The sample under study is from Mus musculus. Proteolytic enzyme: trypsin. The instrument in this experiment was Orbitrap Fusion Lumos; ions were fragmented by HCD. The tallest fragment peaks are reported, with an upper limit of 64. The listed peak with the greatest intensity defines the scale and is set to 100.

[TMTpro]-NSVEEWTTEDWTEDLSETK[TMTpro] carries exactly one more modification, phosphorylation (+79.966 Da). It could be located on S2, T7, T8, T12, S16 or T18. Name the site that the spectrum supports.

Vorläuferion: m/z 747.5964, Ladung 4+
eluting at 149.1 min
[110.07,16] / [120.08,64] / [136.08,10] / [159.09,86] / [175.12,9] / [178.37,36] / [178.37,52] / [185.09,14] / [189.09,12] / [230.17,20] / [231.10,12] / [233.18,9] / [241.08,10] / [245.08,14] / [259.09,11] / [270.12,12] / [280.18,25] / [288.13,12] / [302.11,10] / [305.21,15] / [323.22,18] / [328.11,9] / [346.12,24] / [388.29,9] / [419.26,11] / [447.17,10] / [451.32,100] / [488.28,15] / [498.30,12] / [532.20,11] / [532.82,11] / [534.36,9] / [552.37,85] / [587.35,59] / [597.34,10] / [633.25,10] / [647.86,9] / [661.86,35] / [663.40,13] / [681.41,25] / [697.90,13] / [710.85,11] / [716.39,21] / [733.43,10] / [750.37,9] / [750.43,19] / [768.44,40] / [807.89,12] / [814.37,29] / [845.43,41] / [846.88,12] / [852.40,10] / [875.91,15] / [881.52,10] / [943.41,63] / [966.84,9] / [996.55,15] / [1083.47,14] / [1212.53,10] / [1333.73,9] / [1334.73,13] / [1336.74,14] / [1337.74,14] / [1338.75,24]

So it is S2: [TMTpro]-NS[Phospho]VEEWTTEDWTEDLSETK[TMTpro]. S2, not T7, is consistent with b4 at 814.37 and b5 at 943.41. A fit to b4 at 814.37 and b5 at 943.41 is obtained with S2 and not with T8. Putting the modification on S2 matches b4 at 814.37 and b5 at 943.41; putting it on T12 does not.

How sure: 0.99
Ions assigned: y1 at 451.32 | y2 at 552.37 | y3 at 681.41 | y4 at 768.44 | y5 at 881.52 | y6 at 996.55 | b1 at 419.26 | b4 at 814.37 | b5 at 943.41 | y2-H2O at 534.36 | y3-H2O at 663.40 | y4-H2O at 750.43 | b2-H3PO4 at 488.28 | b3-H3PO4 at 587.35 | b4-H3PO4 at 716.39 | b5-H3PO4 at 845.43 | b7-H2O at 1212.53 | internal TE at 231.10 | internal EE-H2O at 241.08 | internal ED at 245.08 | internal EE at 259.09 | internal WT-H2O at 270.12 | internal WT at 288.13 | internal DW at 302.11 | internal TED-H2O at 328.11 | internal TED at 346.12 | internal TTED at 447.17 | internal TEDW at 532.20 | Imm-W at 159.09 | intact tag at 305.21